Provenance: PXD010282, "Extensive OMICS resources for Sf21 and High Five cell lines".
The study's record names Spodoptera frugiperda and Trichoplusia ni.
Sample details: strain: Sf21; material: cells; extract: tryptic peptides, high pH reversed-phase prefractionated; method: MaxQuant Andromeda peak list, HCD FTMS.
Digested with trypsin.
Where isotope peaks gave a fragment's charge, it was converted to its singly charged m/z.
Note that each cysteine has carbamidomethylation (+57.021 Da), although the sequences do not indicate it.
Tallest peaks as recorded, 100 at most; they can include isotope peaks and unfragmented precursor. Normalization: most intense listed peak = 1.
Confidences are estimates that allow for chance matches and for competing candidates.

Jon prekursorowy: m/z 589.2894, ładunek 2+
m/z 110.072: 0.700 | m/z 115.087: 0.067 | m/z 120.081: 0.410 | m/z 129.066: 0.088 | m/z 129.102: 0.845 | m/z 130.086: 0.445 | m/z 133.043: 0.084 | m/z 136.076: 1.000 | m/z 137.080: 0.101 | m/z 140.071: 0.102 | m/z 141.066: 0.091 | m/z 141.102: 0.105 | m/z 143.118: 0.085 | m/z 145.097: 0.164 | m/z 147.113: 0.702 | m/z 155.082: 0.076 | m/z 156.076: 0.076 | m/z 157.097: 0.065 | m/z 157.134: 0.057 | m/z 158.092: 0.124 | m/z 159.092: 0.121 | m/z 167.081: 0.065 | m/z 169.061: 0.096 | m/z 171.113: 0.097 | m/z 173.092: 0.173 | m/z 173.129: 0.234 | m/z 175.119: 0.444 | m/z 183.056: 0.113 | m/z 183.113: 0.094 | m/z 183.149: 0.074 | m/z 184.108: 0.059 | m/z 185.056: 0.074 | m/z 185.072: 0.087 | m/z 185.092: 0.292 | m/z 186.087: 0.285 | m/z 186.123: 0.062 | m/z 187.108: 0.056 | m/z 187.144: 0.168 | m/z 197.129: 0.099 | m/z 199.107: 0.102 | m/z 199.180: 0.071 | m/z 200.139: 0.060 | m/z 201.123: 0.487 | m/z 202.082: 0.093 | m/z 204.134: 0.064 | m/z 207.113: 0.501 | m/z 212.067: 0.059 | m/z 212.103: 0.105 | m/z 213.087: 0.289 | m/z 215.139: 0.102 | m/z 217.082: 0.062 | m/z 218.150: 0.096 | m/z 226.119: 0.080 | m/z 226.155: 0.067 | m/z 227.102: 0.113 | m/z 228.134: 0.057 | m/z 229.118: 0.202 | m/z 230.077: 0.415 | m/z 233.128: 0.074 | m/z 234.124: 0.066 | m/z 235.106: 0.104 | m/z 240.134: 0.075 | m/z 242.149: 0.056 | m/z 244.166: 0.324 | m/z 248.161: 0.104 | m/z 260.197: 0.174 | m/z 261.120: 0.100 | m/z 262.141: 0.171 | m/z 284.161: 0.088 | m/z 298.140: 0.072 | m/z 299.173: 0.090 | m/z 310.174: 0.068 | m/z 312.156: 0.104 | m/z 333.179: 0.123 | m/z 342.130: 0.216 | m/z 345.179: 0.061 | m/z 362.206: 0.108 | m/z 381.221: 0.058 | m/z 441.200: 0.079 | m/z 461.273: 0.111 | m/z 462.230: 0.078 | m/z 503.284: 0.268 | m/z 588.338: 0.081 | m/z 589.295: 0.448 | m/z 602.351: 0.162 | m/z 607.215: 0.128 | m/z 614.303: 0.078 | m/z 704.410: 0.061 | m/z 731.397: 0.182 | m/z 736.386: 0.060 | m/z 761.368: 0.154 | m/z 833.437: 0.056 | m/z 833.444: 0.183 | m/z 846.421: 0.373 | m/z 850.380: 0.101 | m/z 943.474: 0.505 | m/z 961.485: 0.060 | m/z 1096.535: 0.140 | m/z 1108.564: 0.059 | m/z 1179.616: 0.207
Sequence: YAPDEVGLADK
Reliability: 0.99
Mods: none | Elemental formula: C52H80N12O19 | Mass error: -1.7 ppm | Matched intensity: 37% | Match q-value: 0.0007 | Neutral mass: 1176.564 Da | Specificity: one end was not made by the enzyme | Order not fixed by the main ion series: Y1-A2, G7-L8
What each peak is:
129.102: y1-H2O+
130.086: y1-NH3+
136.076: imm. Y
137.080: imm. Y 13C
147.113: y1+
207.113: a2+
235.106: b2+
242.149: int. GLA
262.141: y2+
333.179: y3+
342.130: int. PDE
441.200: int. PDEV
503.284: y5+
589.295: parent++
602.351: y6+
731.397: y7+
846.421: y8+
943.474: y9+